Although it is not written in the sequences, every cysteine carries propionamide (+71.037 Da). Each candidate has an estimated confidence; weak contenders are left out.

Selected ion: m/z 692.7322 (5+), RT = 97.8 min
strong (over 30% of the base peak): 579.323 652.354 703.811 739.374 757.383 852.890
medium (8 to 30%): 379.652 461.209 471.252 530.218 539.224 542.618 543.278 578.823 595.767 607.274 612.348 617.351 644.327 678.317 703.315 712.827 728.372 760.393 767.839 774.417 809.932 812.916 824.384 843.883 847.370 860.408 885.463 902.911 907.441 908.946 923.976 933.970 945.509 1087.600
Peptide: EGSTHNWQHITDQIGMFCFTGLKPEQVER (0.90)
Formula: C151H227N43O47S2
Theoretical neutral mass: 3458.6136 Da
Precursor error: +3.2 ppm
Cleavages seen: 12 of 28
Species: Homo sapiens
Stretches of unproven order: E1-H9, T11-D12, T20-L22, P24-R29
Peak identities:
b9-H2O²⁺: 530.218
b9²⁺: 539.224
y10²⁺: 578.823
b10²⁺: 595.767
y11²⁺: 652.354
b12²⁺: 703.811
y12²⁺: 739.374
y6: 757.383
b13²⁺: 767.839
y13²⁺: 812.916
b14²⁺: 824.384
b15-H2O²⁺: 843.883
b15²⁺: 852.890
y7: 885.463

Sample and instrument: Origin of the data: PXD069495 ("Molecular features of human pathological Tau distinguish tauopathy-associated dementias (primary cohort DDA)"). The sample under study is from Homo sapiens. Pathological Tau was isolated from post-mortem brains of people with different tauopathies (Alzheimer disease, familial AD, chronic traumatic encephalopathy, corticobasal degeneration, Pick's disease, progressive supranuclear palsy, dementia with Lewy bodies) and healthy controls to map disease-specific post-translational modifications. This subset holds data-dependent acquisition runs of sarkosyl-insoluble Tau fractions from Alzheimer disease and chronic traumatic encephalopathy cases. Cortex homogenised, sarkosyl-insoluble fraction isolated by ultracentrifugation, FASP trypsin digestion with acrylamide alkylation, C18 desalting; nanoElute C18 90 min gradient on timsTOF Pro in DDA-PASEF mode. Sample conditions: material: cerebral cortex; clinical group: chronic traumatic encephalopathy; extract: sarkosyl-insoluble fraction. The proteins had been digested by trypsin. The instrument used was timsTOF Pro.